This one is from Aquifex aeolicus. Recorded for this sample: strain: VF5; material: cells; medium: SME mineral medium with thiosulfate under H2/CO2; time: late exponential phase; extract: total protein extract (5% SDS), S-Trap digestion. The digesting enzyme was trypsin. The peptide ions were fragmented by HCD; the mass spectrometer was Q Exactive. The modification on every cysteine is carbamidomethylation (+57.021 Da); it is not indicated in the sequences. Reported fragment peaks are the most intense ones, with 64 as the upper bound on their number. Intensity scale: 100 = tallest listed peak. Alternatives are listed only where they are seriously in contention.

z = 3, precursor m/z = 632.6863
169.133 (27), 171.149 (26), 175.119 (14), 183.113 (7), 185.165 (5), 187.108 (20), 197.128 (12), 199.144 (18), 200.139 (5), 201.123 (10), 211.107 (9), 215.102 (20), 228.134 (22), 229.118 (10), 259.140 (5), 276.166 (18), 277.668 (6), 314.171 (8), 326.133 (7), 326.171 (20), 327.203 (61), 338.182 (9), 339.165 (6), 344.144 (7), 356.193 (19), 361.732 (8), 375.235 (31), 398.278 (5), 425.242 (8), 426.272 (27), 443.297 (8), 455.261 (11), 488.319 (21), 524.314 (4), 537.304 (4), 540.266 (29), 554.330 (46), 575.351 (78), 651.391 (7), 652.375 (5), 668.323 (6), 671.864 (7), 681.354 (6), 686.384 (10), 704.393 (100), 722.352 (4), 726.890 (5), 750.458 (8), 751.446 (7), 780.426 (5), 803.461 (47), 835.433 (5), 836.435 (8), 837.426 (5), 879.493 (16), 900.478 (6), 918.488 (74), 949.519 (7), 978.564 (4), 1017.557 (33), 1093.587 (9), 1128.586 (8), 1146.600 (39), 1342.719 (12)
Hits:
- VVQVQPVEVDVESLVTR | firm
PTMs: none; Cleavages seen: 14 of 16; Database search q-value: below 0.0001; Protein match: Bacterio-opsin activator (aq_2056, O67839); Measured neutral mass: 1895.037 Da
Labelled peaks: internal PV-CO (169.133); a2 (171.149); y1 (175.119); internal SL-H2O (183.113); internal VD-CO (187.108); internal PV (197.128); b2 (199.144); internal VQ-CO (200.139); internal SL (201.123); internal VE-H2O (211.107); internal VD (215.102); internal VQ (228.134); internal VE (229.118); y2-NH3 (259.140); y2 (276.166); internal VDV (314.171); internal EVD-H2O (326.133); internal PVE (326.171); b3 (327.203); internal EVD (344.144); internal QVQ (356.193); y3 (375.235); a4 (398.278); internal PVEV (425.242); b4 (426.272); internal VQVQ (455.261); y4 (488.319); b5-NH3 (537.304); internal PVEVD (540.266); b5 (554.330); y5 (575.351); y12++ (671.864); y6-H2O (686.384); y6 (704.393); y13-H2O++ (726.890); b7 (750.458); y7 (803.461); b8 (879.493); y8-H2O (900.478); y8 (918.488); b9 (978.564); y9 (1017.557); b10 (1093.587); y10-H2O (1128.586); y10 (1146.600); y12 (1342.719)